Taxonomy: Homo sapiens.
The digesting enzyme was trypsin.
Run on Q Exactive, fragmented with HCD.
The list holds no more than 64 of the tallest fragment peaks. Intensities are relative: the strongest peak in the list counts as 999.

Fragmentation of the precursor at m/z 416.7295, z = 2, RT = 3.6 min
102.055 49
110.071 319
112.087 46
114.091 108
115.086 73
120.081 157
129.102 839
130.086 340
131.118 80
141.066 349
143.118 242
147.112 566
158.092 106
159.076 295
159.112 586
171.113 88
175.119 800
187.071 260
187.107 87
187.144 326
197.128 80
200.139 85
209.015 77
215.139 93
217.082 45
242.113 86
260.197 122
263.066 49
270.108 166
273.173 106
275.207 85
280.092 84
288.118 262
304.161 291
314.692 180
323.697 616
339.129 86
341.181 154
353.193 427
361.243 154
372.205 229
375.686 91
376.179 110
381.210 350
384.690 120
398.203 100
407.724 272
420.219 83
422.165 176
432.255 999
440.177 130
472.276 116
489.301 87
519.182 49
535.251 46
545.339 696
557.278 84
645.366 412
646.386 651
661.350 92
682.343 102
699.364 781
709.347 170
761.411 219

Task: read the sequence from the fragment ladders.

The precursor, m/z 416.7295 with charge state 2+, has neutral mass 831.444 Da.

Reading the y ions from the C-terminus, with water plus a proton (19.018) as the start:
y1 175.119: +156.101 = R
y2 304.161: +129.042 = E
y3 432.255: +128.094 = K
y4 545.339: +113.084 = L/I
y5 646.386: +101.047 = T
y6 761.411: +115.025 = D
Going from the last y ion to the whole peptide (MH+): 71.04 = A

From a start of one proton (1.007), the b ions read from the N-terminal end:
b 187.071: +186.064 = tentatively W, or A + D, or E + G, order unknown
b 288.118: +101.047 = T

The peptide assignment is ADTLKER, for which the calculated mass is 831.445 Da. The ladders do not distinguish L from I.

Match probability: 0.99
Fragment ions: 102.055 Imm-E; 112.087 Imm-R-NH3; 158.092 y1-NH3; 159.076 a2; 175.119 y1; 187.071 b2; 187.144 TL-CO internal; 197.128 TL-H2O internal; 215.139 TL internal; 217.082 DT internal; 270.108 b3-H2O; 273.173 y4(2+); 288.118 b3; 304.161 y2; 314.692 y5-H2O(2+); 323.697 y5(2+); 372.205 y6-H2O(2+); 381.210 y6(2+); 407.724 parent-H2O(2+); 432.255 y3; 472.276 TLKE internal; 545.339 y4; 646.386 y5; 761.411 y6